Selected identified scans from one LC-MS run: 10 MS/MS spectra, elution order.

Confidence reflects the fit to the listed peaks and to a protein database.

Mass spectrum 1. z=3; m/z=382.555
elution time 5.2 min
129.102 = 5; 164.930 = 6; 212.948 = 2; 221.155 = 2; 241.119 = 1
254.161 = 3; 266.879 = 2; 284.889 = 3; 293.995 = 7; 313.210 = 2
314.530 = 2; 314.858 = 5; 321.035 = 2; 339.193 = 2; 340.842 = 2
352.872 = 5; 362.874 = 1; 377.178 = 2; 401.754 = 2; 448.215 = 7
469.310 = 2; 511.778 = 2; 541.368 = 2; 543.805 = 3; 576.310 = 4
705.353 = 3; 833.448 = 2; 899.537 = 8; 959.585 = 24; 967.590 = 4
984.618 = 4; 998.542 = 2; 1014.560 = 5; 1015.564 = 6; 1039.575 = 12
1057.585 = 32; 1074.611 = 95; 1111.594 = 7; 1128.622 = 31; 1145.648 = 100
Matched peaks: {"448.215": "y4", "576.310": "y5 +K", "705.353": "y6 +E", "833.448": "y7 +K", "313.210": "b2 +RR", "221.155": "b3++ +K", "1039.575": "b8-NH3", "1145.648": "p"}
ID: RRKEKSRDA (confidence 0.90)

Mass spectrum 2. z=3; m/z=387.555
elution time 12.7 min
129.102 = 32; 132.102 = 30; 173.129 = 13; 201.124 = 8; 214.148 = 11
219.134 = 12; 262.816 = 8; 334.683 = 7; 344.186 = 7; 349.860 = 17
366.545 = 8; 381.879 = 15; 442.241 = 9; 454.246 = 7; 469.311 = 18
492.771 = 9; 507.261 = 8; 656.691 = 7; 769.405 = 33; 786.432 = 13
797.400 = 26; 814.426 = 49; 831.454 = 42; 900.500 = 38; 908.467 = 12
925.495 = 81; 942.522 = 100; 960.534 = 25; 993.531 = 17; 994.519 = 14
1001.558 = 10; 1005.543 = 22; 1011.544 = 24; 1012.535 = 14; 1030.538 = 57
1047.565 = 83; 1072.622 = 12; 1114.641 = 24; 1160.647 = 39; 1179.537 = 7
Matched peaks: {"132.102": "y1 +L", "219.134": "y2 +S", "469.311": "b3 +RRR", "814.426": "b6 +ESE", "942.522": "b7 +K", "201.124": "y2-H2O", "334.683": "b5-NH3++", "797.400": "b6-NH3", "925.495": "b7-NH3", "1011.544": "b8-H2O", "1012.535": "b8-NH3", "786.432": "a6", "381.879": "p-NH3+++", "1160.647": "p"}
ID: RRRESEKSL (confidence 0.99)

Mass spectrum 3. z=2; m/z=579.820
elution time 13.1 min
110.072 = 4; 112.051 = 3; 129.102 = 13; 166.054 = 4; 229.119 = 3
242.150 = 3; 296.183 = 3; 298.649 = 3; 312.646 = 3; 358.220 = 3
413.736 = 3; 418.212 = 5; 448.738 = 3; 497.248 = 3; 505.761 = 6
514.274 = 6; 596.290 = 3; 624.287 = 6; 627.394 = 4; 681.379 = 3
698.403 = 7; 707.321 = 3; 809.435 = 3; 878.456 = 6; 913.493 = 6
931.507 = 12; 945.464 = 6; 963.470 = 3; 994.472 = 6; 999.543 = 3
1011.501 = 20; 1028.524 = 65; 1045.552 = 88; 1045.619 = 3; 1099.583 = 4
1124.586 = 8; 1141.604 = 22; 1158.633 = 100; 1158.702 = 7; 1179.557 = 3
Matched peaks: {"698.403": "b5", "413.736": "b6++ +Q", "913.493": "b7 +S", "514.274": "b8++ +N", "229.119": "y2-NH3", "296.183": "b2-NH3", "681.379": "b5-NH3", "809.435": "b6-NH3", "448.738": "b7-NH3++", "505.761": "b8-NH3++", "1158.633": "p"}
ID: RRKEQQSNI (confidence 0.90)

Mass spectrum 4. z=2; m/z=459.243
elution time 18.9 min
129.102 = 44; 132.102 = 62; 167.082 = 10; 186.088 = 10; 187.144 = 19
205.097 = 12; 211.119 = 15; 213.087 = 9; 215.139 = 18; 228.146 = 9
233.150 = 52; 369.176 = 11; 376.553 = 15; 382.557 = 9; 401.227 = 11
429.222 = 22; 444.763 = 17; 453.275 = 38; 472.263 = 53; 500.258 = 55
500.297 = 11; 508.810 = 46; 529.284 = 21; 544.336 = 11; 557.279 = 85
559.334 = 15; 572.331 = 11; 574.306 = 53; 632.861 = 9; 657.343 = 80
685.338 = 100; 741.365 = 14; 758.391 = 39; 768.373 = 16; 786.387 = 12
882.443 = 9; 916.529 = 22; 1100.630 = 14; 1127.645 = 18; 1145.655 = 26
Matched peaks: {"132.102": "y1 +L", "233.150": "y2 +T", "228.146": "b2 +AR", "429.222": "b4 +NS", "500.258": "b5 +A", "557.279": "b6 +G", "685.338": "b7 +Q", "786.387": "b8 +T", "215.139": "y2-H2O", "211.119": "b2-NH3", "768.373": "b8-H2O", "401.227": "a4", "472.263": "a5", "529.284": "a6", "657.343": "a7", "758.391": "a8", "186.088": "int. GQ"}
ID: ARNSAGQTL (confidence 0.99)

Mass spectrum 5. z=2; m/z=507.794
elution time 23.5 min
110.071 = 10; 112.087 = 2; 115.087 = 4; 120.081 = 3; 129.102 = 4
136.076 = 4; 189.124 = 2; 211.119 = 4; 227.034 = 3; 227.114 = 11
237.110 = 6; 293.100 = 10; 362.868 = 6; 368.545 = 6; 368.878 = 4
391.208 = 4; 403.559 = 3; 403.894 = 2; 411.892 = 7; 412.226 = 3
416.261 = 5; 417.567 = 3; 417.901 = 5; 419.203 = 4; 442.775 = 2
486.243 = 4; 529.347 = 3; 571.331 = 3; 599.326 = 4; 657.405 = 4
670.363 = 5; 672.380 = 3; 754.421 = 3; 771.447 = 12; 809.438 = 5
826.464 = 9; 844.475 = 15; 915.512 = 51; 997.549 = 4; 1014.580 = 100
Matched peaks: {"189.124": "y2 +AV", "416.261": "y4 +AR", "529.347": "y5 +L", "657.405": "y6 +Q", "771.447": "y7 +N", "486.243": "b4", "599.326": "b5 +L", "670.363": "b6 +A", "826.464": "b7 +R", "754.421": "y7-NH3", "227.114": "b2-NH3", "809.438": "b7-NH3", "571.331": "a5", "1014.580": "p", "112.087": "Imm-R-NH3"}
ID: SRNQLARAV (confidence 0.99)

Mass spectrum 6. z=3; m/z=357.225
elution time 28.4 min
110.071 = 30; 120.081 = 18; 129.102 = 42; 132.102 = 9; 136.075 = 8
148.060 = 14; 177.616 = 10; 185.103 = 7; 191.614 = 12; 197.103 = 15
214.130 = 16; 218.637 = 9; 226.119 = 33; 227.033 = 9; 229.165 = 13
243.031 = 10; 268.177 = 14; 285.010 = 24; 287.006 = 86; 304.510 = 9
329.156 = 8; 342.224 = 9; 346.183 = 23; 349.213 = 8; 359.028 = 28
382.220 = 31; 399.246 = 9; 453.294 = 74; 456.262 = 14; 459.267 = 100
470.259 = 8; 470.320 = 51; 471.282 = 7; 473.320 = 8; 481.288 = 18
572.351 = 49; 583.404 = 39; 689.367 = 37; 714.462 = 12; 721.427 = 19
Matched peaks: {"132.102": "y1 +L", "459.267": "y4 +GRN", "572.351": "y5 +L", "471.282": "y8++ +RNV", "399.246": "b3 +KRN", "268.177": "b2-NH3", "382.220": "b3-NH3", "191.614": "b3-NH3++", "481.288": "b4-NH3"}
ID: KRNVLGRNL (confidence 0.99)

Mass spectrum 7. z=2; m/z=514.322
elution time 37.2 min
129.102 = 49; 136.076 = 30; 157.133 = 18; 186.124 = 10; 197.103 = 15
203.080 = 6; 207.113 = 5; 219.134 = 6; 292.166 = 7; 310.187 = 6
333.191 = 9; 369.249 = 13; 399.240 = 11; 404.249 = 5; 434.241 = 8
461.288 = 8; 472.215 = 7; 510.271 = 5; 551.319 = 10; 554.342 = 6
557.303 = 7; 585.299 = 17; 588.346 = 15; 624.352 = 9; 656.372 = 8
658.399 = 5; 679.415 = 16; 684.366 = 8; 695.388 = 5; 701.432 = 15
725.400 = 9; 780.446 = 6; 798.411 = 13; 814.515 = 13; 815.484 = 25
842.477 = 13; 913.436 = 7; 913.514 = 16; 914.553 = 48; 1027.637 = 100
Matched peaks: {"588.346": "y5", "701.432": "y6 +I", "814.515": "y7 +I", "554.342": "b5", "399.240": "b7++ +SR", "197.103": "b2-NH3", "310.187": "b3-NH3", "624.352": "b6-NH3", "780.446": "b7-NH3", "1027.637": "p"}
ID: GRIINSRVL (confidence 0.99)
Likely also present: IAYKFGKTV, 2+, precursor 513.80. Ions: y2 219.134, y4 404.249, y5 551.319, y6 679.415, y7 842.477, y8 913.514

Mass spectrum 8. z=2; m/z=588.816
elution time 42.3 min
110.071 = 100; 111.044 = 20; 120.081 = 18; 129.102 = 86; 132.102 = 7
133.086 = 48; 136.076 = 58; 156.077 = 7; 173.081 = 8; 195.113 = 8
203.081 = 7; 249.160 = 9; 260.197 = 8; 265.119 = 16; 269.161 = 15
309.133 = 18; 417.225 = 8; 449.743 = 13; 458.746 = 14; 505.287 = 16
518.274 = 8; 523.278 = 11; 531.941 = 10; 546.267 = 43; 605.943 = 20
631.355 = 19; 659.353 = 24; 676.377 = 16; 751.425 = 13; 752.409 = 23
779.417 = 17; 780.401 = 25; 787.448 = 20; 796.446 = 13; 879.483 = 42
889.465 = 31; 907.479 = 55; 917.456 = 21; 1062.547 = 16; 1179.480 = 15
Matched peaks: {"132.102": "y1 +L", "417.225": "b3 +RYP", "546.267": "b4 +E", "659.353": "b5 +I", "787.448": "b6 +K", "458.746": "b7++ +E", "449.743": "b7-H2O++", "518.274": "a4", "631.355": "a5", "136.076": "Imm-Y"}
ID: RYPEIKEEL (confidence 0.99)

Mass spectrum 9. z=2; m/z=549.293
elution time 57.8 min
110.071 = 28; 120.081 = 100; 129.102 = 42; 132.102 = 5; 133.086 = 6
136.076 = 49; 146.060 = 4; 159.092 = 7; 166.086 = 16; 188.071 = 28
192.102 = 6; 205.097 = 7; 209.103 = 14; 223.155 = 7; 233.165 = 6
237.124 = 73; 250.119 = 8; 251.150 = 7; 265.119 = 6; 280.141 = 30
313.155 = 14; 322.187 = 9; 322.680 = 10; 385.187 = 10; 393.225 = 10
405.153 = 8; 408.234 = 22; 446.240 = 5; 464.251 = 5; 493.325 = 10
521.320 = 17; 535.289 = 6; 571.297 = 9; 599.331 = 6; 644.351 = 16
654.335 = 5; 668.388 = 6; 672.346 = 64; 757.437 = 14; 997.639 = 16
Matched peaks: {"166.086": "y1 +F", "313.155": "y2 +F", "265.119": "b2 +TY", "464.251": "b4 +KA", "535.289": "b5 +A", "672.346": "b6 +H", "446.240": "b4-H2O", "654.335": "b6-H2O", "237.124": "a2", "644.351": "a6", "209.103": "int. AH", "223.155": "int. HI-CO", "251.150": "int. HI", "280.141": "int. AAH", "322.187": "int. AHI", "393.225": "int. AAHI", "408.234": "int. KAAH", "110.071": "Imm-H", "120.081": "Imm-F", "136.076": "Imm-Y"}
ID: TYKAAHIFF (confidence 0.99)

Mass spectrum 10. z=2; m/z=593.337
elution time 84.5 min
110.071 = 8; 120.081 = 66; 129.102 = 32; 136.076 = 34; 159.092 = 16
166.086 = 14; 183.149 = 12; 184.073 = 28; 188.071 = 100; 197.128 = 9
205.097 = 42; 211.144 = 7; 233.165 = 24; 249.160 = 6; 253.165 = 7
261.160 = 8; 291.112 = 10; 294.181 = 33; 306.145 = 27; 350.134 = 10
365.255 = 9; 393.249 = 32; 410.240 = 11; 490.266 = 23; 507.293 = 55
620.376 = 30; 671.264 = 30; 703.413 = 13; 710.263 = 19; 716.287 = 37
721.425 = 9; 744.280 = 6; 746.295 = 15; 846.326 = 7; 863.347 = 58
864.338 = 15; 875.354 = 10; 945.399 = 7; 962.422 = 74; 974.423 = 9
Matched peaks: {"205.097": "y1 +W", "306.145": "y2 +T", "261.160": "b2 +IF", "233.165": "a2", "120.081": "Imm-F", "159.092": "Imm-W"}
ID: IFPPVVNITW (confidence 0.90)

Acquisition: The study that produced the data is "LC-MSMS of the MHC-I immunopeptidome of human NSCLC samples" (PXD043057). Taxon: Homo sapiens. Frozen tumor tissue homogenized in CHAPS lysis buffer; MHC I complexes immunoprecipitated with W6/32 antibody beads, acid-eluted, peptides desalted on C18 stage tips; label-free nanoLC-MS/MS (C18, positive mode) on Q Exactive HF or Orbitrap Exploris 480. Experimental condition: material: lung tumor tissue; clinical group: non-small cell lung carcinoma; extract: MHC class I immunoprecipitation (W6/32), eluted peptides. Digestion enzyme: none used.